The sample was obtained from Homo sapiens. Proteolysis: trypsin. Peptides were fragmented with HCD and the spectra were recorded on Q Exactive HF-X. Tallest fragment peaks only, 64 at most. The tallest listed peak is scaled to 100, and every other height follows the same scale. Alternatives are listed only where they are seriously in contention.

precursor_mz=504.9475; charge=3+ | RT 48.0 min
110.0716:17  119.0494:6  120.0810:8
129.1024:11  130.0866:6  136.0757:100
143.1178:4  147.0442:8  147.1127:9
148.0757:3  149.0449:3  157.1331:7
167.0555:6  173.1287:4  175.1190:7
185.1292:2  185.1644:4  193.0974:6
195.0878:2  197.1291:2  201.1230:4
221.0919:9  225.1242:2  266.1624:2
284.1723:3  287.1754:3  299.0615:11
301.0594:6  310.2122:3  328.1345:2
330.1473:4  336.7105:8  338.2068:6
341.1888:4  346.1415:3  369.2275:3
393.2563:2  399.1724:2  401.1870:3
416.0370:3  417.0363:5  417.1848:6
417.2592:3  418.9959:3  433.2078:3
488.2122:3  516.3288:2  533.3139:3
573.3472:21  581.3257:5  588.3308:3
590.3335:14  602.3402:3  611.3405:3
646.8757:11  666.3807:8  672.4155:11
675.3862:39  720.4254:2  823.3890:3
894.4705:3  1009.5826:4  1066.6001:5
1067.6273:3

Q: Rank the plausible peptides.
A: YGINNIRELVGHK (0.99)

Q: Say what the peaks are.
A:
110.07: Imm-H
129.10: y1-H2O
130.09: y1-NH3
136.08: Imm-Y
147.11: y1
193.10: a2
195.09: internal-GH
221.09: b2
266.16: y2-H2O
284.17: y2
533.31: y9²⁺
581.33: y10-H2O²⁺
590.33: y10²⁺
646.88: y11²⁺
666.38: y12-H2O²⁺
675.39: y12²⁺

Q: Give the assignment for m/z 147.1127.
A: Peak at m/z 147.1127, assigned y1: the last residue (K), charge 1+.

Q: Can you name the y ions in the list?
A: y1, y2, y9, y10, y11 and y12.

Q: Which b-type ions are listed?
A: b2.